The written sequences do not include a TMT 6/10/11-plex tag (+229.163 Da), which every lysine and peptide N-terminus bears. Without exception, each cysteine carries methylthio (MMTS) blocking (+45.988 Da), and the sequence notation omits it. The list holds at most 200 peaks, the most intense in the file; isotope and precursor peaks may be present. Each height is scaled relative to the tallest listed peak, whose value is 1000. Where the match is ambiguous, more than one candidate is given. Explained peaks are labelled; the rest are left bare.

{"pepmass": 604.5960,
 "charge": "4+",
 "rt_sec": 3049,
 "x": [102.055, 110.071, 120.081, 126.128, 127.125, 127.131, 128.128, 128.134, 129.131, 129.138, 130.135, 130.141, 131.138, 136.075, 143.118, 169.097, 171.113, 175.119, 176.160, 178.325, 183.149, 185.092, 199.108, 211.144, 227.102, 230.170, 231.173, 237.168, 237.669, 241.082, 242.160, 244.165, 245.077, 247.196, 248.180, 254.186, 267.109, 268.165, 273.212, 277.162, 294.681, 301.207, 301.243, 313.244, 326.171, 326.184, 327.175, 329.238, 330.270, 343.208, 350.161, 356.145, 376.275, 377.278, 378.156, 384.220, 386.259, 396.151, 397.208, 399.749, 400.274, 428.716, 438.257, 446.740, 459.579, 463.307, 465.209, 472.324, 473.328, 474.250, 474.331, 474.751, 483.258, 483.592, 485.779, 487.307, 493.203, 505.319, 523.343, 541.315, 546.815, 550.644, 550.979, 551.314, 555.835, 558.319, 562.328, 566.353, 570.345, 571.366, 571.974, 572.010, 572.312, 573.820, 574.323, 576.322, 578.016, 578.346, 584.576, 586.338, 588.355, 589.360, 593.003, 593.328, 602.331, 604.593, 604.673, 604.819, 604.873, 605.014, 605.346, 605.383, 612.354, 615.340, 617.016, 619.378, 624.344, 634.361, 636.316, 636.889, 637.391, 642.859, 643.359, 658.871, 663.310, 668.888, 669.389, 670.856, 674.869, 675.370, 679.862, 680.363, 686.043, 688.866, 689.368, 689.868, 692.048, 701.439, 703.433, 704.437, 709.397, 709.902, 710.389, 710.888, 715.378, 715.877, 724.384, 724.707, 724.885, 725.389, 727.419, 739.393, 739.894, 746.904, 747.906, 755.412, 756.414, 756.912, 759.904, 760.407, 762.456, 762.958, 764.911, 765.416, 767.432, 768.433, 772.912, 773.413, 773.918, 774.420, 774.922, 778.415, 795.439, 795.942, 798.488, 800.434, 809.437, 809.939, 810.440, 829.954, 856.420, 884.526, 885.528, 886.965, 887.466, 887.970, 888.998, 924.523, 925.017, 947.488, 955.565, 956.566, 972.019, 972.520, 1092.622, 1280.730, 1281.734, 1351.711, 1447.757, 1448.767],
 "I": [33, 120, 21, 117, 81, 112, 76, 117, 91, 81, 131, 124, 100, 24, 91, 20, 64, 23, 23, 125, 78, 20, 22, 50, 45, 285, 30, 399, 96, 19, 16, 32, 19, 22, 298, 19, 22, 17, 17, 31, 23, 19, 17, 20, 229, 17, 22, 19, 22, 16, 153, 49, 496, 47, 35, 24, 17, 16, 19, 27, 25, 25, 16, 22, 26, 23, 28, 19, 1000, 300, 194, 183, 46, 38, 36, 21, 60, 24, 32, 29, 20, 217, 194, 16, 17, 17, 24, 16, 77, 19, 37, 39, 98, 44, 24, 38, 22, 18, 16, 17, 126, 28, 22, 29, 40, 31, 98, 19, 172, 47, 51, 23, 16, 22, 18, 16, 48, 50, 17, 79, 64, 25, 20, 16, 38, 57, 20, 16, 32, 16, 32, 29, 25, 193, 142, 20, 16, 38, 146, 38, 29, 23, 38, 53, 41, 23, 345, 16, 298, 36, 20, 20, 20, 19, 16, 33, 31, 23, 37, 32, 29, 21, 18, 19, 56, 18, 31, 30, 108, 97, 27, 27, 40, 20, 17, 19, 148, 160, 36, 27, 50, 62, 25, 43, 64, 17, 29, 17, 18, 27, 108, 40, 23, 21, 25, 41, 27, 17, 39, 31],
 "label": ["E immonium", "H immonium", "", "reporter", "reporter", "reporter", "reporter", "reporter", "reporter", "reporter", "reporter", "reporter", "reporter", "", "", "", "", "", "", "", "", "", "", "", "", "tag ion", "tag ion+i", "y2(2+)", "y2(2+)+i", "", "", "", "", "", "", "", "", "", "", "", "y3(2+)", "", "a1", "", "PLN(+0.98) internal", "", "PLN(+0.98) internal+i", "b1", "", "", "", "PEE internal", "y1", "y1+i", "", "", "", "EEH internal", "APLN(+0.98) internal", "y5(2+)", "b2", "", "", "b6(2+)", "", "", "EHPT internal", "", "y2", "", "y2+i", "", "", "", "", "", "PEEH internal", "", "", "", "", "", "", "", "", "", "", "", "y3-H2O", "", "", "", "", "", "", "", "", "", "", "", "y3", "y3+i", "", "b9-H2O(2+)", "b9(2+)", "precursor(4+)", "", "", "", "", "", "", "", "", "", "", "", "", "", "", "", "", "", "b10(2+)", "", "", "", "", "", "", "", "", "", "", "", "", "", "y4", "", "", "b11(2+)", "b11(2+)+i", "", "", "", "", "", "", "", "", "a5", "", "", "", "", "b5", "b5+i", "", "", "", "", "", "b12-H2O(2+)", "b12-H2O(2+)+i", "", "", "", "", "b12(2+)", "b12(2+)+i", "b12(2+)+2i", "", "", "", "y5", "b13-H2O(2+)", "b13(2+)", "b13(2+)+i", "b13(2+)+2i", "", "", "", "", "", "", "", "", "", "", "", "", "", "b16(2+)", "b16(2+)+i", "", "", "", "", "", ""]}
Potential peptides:
1. VAPEEHPTLLTEAPLN(+0.98)PK (prob. 99%)
Formula: C104[13C]8H181N23[15N]2O33
Error: +3.6 ppm
Observed mass: 2414.355 Da

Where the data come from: This sample is of Mus musculus origin. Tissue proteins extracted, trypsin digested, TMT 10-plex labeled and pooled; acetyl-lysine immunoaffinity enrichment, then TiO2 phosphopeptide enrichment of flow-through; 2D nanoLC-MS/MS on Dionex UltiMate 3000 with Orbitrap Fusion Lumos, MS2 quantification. Experimental condition: strain: C57BL/6J; material: quadriceps muscle; extract: TiO2 phosphopeptide enrichment (acetyl-lysine flow-through); sex: female; mixed groups: young, aged, aged + Corylin, pooled reference. Proteins were cut into peptides with trypsin. Analysis was carried out on Orbitrap Fusion Lumos.